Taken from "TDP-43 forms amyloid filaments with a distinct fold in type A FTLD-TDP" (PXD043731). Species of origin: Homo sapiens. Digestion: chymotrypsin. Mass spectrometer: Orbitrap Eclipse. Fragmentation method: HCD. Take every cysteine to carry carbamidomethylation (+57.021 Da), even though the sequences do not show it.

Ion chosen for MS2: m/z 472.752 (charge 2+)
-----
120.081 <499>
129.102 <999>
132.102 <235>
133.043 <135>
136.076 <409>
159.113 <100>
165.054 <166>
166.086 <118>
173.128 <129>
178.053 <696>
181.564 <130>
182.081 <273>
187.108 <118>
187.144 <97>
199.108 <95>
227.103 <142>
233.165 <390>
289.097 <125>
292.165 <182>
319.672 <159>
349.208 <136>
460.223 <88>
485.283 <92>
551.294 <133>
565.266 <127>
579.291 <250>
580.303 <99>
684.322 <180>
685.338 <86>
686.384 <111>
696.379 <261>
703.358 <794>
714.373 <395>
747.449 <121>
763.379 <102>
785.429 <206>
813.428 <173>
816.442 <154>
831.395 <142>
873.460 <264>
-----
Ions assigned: 703.358 is y_6; 873.460 is y_8; 132.102 is y_1; 816.442 is y_7; 133.043 is imm. C(cam); 485.283 is b_5; 460.223 is y_4; 685.338 is y_6-H2O
Possible identities: {"AGISRPCAL": "high, 99%"}
Matched intensity: 20%
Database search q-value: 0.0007
Protein match: SH2 domain-containing protein 5 (SH2D5, Q6ZV89)
Protein positions: 299-307
Precursor neutral mass: 943.489 Da
Residues whose order the peaks leave open: S4-R5, P6-A8